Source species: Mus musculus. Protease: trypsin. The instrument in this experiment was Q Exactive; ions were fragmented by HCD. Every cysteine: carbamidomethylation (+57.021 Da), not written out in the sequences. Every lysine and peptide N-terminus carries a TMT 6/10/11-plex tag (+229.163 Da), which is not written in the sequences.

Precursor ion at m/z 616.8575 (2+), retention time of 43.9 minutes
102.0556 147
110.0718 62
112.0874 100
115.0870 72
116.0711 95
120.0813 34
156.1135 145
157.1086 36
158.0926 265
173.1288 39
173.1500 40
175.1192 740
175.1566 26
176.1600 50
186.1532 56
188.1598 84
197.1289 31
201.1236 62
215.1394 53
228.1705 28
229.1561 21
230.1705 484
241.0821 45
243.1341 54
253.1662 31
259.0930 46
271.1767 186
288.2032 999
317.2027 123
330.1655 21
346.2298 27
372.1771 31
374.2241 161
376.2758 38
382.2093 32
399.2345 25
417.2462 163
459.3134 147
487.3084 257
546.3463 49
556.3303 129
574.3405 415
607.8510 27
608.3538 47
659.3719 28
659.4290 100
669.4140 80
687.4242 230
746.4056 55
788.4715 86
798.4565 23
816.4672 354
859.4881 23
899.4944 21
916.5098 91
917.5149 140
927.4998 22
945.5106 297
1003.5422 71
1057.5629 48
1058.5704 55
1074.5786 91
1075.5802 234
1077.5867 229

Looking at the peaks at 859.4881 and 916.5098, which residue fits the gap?
It works out to 57.0217, which fits glycine (G) (residue mass 57.0215).

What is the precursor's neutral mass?
It is 1231.700 Da, since (m/z − 1.00728) × 2 gives that value.

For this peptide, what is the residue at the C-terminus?
Arginine (R).

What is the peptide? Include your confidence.
SGLSLEELR
Certainty: high

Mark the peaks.
102.0556: Imm-E
112.0874: Imm-R-17
157.1086: y1-18
158.0926: y1-17
173.1288: int. LS-28
175.1192: y1
201.1236: int. LS
215.1394: int. LE-28
230.1705: whole tag
241.0821: int. EE-18
243.1341: int. LE
259.0930: int. EE
271.1767: y2-17
288.2032: y2
317.2027: b1
330.1655: int. SLE
346.2298: a2
372.1771: int. LEE
374.2241: b2
399.2345: y3-18
417.2462: y3
459.3134: a3
487.3084: b3
546.3463: a4
556.3303: b4-18
574.3405: b4
607.8510: precursor-18^2
659.3719: y5
659.4290: a5
669.4140: b5-18
687.4242: b5
746.4056: y6
788.4715: a6
798.4565: b6-18
816.4672: b6
859.4881: y7
916.5098: y8
917.5149: a7
927.4998: b7-18
945.5106: b7

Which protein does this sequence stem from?
Kinesin-like protein KIF1B (Kif1b, Q60575), residues 1054 to 1062.

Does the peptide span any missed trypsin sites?
No missed cleavages.

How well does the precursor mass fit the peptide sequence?
The theoretical value, m/z 616.8560, yields a relative error of +2.4 ppm.

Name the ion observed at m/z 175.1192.
The ion y1 accounts for m/z 175.1192: the last residue (R), charge 1+.